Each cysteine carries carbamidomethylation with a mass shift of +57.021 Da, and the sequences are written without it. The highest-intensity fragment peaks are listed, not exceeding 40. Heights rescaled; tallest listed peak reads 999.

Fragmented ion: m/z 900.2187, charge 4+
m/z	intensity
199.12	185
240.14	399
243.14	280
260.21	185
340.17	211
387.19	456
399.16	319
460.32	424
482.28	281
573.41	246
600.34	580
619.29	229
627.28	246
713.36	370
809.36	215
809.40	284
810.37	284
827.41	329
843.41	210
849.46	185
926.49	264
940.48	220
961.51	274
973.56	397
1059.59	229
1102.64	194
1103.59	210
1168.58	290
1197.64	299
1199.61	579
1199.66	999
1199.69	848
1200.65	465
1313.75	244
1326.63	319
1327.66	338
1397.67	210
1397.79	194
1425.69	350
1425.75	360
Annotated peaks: 460.32 y4; 573.41 y5 +I; 973.56 y9; 1199.66 y11 +PE; 600.34 y11²⁺; 387.19 b4; 1197.64 b11; 1326.63 b12 +E; 1425.75 b13 +V; 713.36 b13²⁺; 240.14 b3-H2O; 482.28 b9-H2O²⁺
Sequences that fit:
#1 GSIEIPLRDTDEVIELDFDQLPEGDEVISILK - low
Precursor neutral mass: 3596.846 Da

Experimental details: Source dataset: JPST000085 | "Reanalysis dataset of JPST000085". The sample material stems from Homo sapiens. The sample: strain: 585A1 induced pluripotent stem cell line; material: cells. Enzymatic digestion was performed using trypsin. The instrument used was TripleTOF 5600.